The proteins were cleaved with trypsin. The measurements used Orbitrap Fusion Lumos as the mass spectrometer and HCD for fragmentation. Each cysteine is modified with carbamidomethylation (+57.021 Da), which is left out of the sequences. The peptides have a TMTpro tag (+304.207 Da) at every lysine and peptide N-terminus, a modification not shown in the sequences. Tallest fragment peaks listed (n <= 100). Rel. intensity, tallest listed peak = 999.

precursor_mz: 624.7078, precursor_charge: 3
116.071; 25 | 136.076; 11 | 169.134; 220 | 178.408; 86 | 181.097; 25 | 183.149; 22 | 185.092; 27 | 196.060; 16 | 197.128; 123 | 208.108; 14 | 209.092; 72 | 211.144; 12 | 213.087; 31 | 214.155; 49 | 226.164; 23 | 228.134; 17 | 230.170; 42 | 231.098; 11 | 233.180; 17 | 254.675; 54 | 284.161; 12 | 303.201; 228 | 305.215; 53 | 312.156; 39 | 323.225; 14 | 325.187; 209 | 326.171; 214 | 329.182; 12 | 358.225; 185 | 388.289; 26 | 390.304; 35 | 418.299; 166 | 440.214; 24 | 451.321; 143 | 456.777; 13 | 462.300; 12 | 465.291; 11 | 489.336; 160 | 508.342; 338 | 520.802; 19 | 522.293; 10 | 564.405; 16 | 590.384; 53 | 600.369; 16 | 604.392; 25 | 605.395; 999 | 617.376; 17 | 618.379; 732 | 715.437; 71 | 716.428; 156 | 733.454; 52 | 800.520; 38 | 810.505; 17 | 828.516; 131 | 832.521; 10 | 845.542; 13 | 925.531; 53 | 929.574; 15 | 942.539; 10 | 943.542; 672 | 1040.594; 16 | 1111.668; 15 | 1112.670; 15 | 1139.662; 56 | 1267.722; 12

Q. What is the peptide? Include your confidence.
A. LAEPLDPVQPGK 0.99

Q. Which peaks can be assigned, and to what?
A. 605.395 [y3] | 618.379 [b3] | 943.542 [b6] | 508.342 [y2] | 303.201 [y3²⁺] | 169.134 [internal PV-CO] | 326.171 [internal PLD] | 325.187 [internal PVQ] | 418.299 [b1] | 489.336 [b2] | 716.428 [y4-NH3] | 451.321 [y1] | 828.516 [b5] | 197.128 [internal PV] | 715.437 [b4] | 1139.662 [b8] | 254.675 [y2²⁺] | 590.384 [a3] | 925.531 [b6-H2O] | 305.215 [cleaved tag] | 733.454 [y4] | 312.156 [internal DPV] | 800.520 [a5] | 390.304 [a1] | 213.087 [internal DP] | 185.092 [internal DP-CO] | 440.214 [internal DPVQ] | 226.164 [y1²⁺] | 183.149 [internal PL-CO] | 810.505 [b5-H2O] | 228.134 [internal VQ] | 1040.594 [b7] | 600.369 [b3-H2O] | 1112.670 [a8+i] | 1111.668 [a8] | 929.574 [y6] | 456.777 [y6-NH3²⁺] | 1267.722 [b9] | 211.144 [internal PL] | 465.291 [y6²⁺] | 522.293 [internal PLDPV] | 832.521 [y5]

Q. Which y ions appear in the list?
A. y1, y2, y3, y4, y5 and y6.

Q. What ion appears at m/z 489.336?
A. m/z 489.336 corresponds to b2, i.e. the first 2 residues (LA), charge 1+.

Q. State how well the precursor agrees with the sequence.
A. Since the calculated m/z is 624.7077, the error works out to +0.1 ppm.